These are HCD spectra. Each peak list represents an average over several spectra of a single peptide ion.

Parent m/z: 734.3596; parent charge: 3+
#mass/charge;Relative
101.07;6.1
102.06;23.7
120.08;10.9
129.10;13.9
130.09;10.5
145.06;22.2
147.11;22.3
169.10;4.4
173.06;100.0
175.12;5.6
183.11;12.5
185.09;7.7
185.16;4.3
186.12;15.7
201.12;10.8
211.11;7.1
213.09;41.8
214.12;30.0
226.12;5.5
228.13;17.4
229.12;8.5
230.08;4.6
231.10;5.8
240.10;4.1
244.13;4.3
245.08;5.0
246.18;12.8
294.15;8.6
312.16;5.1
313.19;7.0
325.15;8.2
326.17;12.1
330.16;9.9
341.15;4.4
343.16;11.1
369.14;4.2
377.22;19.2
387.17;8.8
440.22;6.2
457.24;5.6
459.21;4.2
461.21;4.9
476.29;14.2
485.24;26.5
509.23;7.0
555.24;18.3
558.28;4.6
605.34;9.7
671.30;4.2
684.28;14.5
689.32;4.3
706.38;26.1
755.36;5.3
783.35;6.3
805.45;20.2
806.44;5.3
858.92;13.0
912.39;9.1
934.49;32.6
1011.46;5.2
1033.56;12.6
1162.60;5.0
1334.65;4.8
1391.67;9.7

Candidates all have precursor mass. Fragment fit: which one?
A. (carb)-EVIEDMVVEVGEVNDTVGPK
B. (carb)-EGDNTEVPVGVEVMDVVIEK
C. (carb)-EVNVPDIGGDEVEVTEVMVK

Option C: (carb)-EVNVPDIGGDEVEVTEVMVK.

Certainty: very high, 99%
Peaks accounted for:
- 102.06: Imm-E
- 129.10: y(1)-H2O
- 130.09: y(1)-NH3
- 145.06: a(1)
- 147.11: y(1)
- 173.06: b(1)
- 183.11: int VT-H2O
- 185.09: int PD-CO
- 186.12: int VN-CO
- 201.12: int VT
- 213.09: int PD
- 214.12: int VN
- 228.13: int IGG
- 229.12: int DI
- 230.08: int GGD
- 231.10: int TE
- 244.13: a(2)
- 245.08: int DE
- 246.18: y(2)
- 312.16: int VPD
- 313.19: int VNV
- 326.17: int PDI
- 330.16: int EVT
- 343.16: int DIGG
- 369.14: b(3)-NH3
- 377.22: y(3)
- 440.22: int PDIGG
- 457.24: a(4)
- 459.21: int EVTE
- 461.21: int TEVM
- 476.29: y(4)
- 485.24: b(4)
- 555.24: int PDIGGD
- 605.34: y(5)
- 706.38: y(6)
- 805.45: y(7)
- 806.44: y(7) isotope
- 858.92: y(16)²⁺
- 934.49: y(8)
- 1033.56: y(9)
- 1162.60: y(10)
- 1334.65: y(12)
- 1391.67: y(13)